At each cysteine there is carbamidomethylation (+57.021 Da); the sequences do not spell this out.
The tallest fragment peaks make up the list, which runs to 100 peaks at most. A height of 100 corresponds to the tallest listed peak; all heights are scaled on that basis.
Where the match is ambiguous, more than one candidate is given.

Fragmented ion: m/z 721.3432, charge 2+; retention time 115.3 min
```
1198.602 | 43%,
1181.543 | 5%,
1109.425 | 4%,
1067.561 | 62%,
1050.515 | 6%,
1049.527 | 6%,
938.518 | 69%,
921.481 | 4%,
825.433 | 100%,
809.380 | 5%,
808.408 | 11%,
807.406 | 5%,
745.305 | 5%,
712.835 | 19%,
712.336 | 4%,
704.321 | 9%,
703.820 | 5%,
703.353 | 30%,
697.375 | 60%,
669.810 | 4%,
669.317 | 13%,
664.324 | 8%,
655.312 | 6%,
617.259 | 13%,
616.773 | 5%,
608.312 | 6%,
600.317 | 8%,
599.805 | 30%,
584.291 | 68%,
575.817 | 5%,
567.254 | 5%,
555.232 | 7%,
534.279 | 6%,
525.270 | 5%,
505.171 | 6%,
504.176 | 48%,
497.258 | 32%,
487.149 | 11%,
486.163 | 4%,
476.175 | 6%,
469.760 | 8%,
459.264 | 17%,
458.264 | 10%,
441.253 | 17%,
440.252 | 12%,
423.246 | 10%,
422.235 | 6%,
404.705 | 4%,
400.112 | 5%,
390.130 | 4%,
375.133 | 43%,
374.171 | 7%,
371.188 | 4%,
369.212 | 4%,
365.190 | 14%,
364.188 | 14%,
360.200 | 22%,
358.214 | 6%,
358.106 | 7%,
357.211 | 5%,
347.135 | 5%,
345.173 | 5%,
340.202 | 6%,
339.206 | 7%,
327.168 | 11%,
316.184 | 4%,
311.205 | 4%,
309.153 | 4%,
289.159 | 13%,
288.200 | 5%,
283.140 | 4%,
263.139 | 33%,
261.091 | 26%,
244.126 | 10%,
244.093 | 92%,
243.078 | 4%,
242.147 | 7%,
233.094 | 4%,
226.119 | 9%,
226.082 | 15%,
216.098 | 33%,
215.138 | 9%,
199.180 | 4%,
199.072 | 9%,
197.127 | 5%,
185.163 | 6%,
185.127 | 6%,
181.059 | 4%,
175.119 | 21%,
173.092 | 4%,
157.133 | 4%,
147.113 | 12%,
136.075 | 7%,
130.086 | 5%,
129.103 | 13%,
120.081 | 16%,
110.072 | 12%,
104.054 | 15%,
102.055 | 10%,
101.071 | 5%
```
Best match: NEMEIQLSHANR
Certainty: 0.90
PTMs: none
Chemical formula: C58H96N20O21S
Matched intensity: 65%
Bond coverage: 11 of 11
Labelled peaks: 101.071 Imm-Q, 102.055 Imm-E, 104.054 Imm-M, 110.072 Imm-H, 175.119 y1+, 216.098 a2+, 226.082 b2-H2O+, 233.094 int EM-CO, 243.078 int EM-H2O, 244.093 b2+, 261.091 int EM, 289.159 y2+, 347.135 a3+, 358.106 b3-NH3+, 360.200 y3+, 375.133 b3+, 390.130 int EME, 404.705 y7-NH3++, 469.760 y8++, 486.163 b4-H2O+, 487.149 b4-NH3+, 497.258 y4+, 504.176 b4+, 534.279 y9++, 584.291 y5+, 599.805 y10++, 617.259 b5+, 664.324 y11++, 697.375 y6+, 712.336 parent-H2O++, 712.835 parent-NH3++, 808.408 y7-NH3+, 825.433 y7+, 938.518 y8+, 1067.561 y9+, 1198.602 y10+

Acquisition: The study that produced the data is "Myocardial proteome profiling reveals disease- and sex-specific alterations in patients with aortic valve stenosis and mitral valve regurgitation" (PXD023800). The origin of the sample is Homo sapiens. The sample: run type: pooled QC; method: Q Exactive HF-X, label-free data-dependent acquisition, unfractionated. Digested with trypsin. Peptides were fragmented with HCD.